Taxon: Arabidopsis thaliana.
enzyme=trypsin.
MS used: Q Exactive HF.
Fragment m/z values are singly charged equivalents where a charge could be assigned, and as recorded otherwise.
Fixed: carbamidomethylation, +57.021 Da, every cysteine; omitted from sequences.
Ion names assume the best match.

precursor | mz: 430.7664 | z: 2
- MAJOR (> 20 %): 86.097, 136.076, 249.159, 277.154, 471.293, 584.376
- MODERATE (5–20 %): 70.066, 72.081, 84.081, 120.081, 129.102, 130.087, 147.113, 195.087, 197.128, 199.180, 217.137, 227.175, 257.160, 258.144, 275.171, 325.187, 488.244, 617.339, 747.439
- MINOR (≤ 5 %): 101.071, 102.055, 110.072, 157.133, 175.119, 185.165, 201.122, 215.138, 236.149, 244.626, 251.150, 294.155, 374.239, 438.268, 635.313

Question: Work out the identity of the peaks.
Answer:
147.113  y1
275.171  y2
374.239  y3
471.293  y4
236.149  y4²⁺
584.376  y5
747.439  y6
277.154  b2
129.102  y1-H2O
130.087  y1-NH3
257.160  y2-H2O
258.144  y2-NH3
249.159  a2
197.128  internal-PV
325.187  internal-PVQ
438.268  internal-LPVQ
70.066  imm(P)
72.081  imm(V)
84.081  imm(K-NH3)
86.097  imm(L/I)
101.071  imm(Q)
136.076  imm(Y)

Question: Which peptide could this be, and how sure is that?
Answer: LYLPVQK, 0.95